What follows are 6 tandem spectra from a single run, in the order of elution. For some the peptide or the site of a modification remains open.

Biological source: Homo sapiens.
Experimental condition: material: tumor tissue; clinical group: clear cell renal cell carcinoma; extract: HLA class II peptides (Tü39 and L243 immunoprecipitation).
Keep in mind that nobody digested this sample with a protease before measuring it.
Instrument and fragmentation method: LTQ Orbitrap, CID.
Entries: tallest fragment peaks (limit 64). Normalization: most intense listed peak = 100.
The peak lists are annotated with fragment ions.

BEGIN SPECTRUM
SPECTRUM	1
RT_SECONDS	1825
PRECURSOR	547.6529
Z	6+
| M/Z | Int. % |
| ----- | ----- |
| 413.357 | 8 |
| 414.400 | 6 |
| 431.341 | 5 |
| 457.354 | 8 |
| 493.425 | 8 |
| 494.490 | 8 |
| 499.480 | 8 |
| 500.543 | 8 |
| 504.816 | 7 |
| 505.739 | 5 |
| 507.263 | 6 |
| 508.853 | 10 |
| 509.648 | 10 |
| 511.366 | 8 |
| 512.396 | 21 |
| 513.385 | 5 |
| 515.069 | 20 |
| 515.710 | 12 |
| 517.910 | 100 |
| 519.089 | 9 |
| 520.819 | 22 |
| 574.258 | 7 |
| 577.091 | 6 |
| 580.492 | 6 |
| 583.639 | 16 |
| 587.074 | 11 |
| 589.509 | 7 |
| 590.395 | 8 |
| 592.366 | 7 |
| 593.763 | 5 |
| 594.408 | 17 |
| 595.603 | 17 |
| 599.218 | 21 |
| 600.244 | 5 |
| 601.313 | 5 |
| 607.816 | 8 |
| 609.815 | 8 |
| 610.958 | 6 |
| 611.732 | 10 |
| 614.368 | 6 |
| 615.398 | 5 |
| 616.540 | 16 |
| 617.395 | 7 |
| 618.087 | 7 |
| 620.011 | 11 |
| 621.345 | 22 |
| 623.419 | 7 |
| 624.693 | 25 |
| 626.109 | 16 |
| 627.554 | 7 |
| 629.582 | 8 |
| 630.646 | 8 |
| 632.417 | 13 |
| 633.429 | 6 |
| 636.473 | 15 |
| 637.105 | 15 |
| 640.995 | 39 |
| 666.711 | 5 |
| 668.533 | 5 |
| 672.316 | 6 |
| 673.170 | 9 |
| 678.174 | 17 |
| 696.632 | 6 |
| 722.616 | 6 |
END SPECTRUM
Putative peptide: no confident match

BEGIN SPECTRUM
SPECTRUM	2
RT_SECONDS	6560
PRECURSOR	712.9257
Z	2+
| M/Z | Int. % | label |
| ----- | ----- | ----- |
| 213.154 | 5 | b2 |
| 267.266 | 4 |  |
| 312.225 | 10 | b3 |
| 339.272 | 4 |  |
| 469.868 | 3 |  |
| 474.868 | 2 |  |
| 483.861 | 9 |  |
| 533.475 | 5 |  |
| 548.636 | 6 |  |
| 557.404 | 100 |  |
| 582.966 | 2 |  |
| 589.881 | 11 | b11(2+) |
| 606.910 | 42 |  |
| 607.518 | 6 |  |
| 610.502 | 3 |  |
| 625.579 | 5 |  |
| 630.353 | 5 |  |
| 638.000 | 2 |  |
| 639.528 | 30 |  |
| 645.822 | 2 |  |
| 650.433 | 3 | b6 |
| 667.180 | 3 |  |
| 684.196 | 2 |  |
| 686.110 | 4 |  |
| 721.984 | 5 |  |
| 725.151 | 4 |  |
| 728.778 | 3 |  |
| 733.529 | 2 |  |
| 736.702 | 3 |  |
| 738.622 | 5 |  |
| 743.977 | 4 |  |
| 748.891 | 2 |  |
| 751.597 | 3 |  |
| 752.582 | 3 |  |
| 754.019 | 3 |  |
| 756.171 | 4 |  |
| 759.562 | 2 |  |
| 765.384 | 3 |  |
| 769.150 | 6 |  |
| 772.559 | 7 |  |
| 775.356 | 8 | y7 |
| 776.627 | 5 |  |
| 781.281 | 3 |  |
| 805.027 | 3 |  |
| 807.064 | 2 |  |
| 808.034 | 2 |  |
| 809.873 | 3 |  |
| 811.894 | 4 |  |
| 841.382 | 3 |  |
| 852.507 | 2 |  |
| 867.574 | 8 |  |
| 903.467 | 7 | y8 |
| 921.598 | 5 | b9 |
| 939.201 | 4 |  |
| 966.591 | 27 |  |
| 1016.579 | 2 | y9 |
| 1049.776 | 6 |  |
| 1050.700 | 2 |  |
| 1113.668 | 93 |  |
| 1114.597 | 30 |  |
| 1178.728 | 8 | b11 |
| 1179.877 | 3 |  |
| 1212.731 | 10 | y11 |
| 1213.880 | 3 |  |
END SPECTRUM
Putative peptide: VIVPLKTGLQEVE
Confidence: 80%
Could also be: other, probability 20%

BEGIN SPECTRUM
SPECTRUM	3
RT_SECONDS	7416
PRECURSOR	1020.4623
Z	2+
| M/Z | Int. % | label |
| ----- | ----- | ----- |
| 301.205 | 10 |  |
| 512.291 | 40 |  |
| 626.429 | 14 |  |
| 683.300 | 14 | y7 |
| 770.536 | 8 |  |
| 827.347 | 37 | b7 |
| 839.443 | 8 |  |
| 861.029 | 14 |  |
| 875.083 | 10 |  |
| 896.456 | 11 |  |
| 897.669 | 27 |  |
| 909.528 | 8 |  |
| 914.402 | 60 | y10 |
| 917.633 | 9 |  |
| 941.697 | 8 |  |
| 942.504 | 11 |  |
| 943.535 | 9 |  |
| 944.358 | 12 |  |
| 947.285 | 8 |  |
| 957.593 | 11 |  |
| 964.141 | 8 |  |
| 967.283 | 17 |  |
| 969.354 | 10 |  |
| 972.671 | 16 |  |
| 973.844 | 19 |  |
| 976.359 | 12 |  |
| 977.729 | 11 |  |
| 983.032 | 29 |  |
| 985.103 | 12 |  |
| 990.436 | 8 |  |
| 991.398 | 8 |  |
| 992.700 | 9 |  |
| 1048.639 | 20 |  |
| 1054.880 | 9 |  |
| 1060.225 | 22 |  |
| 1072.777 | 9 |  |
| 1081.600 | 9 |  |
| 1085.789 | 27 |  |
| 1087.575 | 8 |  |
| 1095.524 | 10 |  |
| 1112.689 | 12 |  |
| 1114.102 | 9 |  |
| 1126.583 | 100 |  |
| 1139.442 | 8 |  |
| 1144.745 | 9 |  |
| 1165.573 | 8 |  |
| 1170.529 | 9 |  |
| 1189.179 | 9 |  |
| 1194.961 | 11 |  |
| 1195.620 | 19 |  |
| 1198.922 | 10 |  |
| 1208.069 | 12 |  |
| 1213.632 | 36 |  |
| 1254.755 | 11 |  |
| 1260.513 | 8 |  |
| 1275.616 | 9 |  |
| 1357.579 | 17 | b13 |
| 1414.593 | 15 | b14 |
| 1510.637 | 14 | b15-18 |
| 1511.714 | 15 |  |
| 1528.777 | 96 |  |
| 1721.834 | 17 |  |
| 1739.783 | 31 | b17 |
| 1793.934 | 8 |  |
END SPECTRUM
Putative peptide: [+42.0106]-ADNFSLHDALSGSGNPNPQG
Confidence: 70%
Could also be: other, probability 30%

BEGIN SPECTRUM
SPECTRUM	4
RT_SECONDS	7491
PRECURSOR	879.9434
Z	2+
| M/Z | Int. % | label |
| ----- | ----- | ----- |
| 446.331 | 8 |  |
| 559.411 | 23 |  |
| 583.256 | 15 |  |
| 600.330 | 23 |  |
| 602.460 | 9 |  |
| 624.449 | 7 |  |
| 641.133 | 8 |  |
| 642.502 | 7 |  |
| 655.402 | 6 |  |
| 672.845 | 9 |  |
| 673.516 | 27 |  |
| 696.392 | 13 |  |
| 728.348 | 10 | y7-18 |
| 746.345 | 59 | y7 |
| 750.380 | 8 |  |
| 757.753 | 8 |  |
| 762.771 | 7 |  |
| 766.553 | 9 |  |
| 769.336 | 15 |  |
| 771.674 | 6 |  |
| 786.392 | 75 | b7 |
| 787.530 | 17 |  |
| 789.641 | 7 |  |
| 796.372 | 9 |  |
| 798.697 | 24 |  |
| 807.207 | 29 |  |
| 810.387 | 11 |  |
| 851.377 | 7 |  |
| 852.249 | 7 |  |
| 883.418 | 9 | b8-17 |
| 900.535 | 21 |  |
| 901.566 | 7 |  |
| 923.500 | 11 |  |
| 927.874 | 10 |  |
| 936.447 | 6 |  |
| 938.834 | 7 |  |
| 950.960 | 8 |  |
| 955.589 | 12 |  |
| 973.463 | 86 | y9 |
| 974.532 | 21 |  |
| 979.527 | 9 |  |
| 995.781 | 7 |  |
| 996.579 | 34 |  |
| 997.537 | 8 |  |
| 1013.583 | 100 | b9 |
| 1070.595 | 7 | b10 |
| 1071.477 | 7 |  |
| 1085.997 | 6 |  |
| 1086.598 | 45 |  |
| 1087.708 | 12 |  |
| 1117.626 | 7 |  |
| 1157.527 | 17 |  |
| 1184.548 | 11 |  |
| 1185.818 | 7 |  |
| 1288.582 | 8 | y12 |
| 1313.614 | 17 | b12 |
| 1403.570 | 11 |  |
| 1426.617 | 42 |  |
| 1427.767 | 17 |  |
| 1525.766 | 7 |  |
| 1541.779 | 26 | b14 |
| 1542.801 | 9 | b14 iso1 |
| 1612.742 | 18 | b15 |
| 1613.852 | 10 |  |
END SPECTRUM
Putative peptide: NLKDMALNIGNEIDAQ
Confidence: 75%
Could also be: other, probability 25%

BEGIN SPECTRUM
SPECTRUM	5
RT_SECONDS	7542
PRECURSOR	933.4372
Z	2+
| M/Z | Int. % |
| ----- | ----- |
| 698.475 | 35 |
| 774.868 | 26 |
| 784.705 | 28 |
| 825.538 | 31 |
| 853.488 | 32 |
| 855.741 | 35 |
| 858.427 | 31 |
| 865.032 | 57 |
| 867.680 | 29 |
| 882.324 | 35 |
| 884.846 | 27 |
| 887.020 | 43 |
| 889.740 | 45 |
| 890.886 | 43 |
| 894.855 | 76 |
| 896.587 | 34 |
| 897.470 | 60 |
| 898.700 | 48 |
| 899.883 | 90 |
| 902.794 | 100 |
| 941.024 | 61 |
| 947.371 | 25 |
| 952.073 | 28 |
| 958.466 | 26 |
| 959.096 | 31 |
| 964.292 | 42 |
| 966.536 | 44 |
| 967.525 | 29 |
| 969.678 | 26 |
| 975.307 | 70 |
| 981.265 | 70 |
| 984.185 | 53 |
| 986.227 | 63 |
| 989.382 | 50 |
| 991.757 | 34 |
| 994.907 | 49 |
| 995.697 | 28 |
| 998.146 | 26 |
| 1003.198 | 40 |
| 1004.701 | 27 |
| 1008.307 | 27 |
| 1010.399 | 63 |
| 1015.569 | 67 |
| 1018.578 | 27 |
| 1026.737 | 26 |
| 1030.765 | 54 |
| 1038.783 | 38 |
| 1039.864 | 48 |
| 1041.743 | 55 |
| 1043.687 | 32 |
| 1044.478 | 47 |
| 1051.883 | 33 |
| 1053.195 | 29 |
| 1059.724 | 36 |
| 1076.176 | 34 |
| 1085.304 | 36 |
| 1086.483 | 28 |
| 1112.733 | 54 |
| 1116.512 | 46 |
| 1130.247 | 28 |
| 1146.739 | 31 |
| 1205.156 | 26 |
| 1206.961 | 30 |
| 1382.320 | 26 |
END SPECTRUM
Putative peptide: unassigned

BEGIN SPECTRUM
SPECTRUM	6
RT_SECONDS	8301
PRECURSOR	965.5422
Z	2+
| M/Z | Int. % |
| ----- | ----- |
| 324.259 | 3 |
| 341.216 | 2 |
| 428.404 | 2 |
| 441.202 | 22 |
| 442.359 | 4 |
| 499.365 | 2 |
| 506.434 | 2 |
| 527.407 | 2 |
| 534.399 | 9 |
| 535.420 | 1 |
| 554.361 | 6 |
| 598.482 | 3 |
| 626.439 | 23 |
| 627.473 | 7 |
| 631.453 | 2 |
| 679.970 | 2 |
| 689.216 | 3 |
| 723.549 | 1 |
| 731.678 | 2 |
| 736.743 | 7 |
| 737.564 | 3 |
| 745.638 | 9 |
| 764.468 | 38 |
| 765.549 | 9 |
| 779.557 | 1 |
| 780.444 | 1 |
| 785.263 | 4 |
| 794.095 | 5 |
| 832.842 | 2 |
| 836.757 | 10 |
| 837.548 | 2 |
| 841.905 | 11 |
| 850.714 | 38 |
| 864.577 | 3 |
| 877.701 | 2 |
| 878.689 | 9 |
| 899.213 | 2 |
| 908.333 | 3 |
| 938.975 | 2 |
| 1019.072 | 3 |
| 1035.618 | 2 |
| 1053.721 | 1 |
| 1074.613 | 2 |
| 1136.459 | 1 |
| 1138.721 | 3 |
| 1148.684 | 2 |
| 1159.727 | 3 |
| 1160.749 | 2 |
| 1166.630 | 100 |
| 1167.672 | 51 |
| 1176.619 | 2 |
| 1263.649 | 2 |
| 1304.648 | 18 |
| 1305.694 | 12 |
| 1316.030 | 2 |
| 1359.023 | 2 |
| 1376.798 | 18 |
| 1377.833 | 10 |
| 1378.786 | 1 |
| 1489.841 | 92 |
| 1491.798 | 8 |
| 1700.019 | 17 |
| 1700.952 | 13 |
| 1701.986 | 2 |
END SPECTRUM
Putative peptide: no confident match